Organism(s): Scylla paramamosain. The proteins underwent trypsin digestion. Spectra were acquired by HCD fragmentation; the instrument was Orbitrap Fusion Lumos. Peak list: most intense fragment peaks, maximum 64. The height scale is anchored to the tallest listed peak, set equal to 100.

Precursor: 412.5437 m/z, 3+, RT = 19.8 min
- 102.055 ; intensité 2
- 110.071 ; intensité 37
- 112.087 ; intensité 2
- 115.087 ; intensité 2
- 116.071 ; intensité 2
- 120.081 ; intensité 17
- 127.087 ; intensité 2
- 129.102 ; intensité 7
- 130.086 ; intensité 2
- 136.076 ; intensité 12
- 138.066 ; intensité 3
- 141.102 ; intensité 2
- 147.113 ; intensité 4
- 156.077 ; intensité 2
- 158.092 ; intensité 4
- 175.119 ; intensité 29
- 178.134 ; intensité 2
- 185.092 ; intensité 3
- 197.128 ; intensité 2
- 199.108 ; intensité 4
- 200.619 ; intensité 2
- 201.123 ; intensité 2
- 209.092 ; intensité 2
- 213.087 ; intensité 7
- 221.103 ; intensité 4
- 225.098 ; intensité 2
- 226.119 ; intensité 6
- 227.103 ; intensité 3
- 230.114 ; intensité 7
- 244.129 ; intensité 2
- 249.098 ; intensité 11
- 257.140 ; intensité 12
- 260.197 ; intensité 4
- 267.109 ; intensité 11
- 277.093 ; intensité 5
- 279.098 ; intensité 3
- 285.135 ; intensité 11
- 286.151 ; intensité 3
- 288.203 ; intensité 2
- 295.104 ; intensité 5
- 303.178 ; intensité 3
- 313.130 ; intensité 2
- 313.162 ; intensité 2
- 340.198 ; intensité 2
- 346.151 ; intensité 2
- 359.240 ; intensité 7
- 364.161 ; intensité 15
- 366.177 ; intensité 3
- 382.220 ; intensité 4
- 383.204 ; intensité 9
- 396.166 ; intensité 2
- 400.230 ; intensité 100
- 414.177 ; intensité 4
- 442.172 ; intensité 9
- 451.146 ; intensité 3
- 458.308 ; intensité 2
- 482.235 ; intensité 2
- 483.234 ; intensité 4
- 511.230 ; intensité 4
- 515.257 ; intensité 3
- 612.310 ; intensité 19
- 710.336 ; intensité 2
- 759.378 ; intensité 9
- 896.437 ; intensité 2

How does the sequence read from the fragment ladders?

Precursor at m/z 412.5437 and 3+, hence neutral mass 1234.609 Da.

Reading from the C-terminal end, the y series starts at water plus a proton (19.018):
y1 175.119: +156.101 = R
y2 303.178: +128.059 = Q
y3 400.230: +97.052 = P
y4 515.257: +115.027 = D
y5 612.310: +97.053 = P
y6 759.378: +147.068 = F
y7 896.437: +137.059 = H
Subtract the last y ion from the whole peptide (MH+): 339.18 = residues left unassigned

Putting the steps together: <339.18>HFPDPQR. This is not a full sequence.

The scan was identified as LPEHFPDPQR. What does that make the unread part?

339.18 = LPE (calculated 339.179)
The peptide's calculated mass is 1234.609 Da.

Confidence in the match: confident, 99%
Fragment ions: y1 (175.119) | y2 (303.178) | y3 (400.230) | y3 2+ (200.619) | y4 (515.257) | y5 (612.310) | y6 (759.378) | y7 (896.437) | y1-NH3 (158.092) | y2-NH3 (286.151) | y3-H2O (382.220) | y3-NH3 (383.204) | int. PD-CO (185.092) | int. PE-CO (199.108) | int. PE-H2O (209.092) | int. PD (213.087) | int. PQ (226.119) | int. PE (227.103) | int. EH-H2O (249.098) | int. HF-CO (257.140) | int. EH (267.109) | int. HF (285.135) | int. PEH-H2O (346.151) | int. PEH (364.161) | int. EHF-H2O (396.166) | int. EHF (414.177) | int. PEHF (511.230) | imm E (102.055) | imm H (110.071) | imm R-NH3 (112.087) | imm F (120.081)